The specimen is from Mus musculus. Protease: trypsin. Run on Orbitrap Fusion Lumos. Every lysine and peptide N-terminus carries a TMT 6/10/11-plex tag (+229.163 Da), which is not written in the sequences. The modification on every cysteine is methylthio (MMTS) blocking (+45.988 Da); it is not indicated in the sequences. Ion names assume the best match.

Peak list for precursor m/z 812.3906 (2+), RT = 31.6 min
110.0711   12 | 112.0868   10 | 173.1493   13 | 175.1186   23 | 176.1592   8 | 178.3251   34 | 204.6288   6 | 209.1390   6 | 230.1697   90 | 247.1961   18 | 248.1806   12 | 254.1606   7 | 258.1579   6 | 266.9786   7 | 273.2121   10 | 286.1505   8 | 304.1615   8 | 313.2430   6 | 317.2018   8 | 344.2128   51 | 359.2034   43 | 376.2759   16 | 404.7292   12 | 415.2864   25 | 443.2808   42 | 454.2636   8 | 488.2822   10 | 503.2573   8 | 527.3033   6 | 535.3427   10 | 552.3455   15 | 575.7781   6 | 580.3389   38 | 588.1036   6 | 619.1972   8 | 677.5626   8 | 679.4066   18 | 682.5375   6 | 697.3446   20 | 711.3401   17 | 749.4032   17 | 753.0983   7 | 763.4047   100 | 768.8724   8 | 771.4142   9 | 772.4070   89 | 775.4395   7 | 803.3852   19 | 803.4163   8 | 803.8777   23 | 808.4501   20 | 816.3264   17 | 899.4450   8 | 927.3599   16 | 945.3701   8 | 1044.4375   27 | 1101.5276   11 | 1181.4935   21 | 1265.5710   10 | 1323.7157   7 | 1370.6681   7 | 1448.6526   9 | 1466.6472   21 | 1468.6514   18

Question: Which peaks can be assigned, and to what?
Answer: 359.2034 (y3 +RPS); 816.3264 (y6 +VY(ph)D); 945.3701 (y7 +E); 1044.4375 (y8 +V); 1181.4935 (y9 +H); 344.2128 (b1 +N); 443.2808 (b2 +V); 580.3389 (b3 +H); 679.4066 (b4 +V); 808.4501 (b5 +E); 404.7292 (b5²⁺); 454.2636 (b6²⁺ +V); 575.7781 (b7²⁺ +Y(ph)); 1265.5710 (b8 +D); 711.3401 (b9²⁺ +R); 927.3599 (y7-H2O); 415.2864 (a2); 552.3455 (a3); 763.4047 (p-H3PO4²⁺); 803.3852 (p-H2O²⁺); 803.8777 (p-NH3²⁺); 254.1606 (int RP); 110.0711 (imm. H); 112.0868 (imm. R-NH3); 230.1697 (intact tag)

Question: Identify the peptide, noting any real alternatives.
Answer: NVHVEVY(ph)DRPS 0.99

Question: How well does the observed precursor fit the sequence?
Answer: The calculated m/z equals 812.3901; accordingly, the error equals +0.6 ppm.

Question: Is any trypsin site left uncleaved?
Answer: It has none.

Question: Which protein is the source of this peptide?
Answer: Titin (Ttn, A2ASS6), residues 17278 to 17288.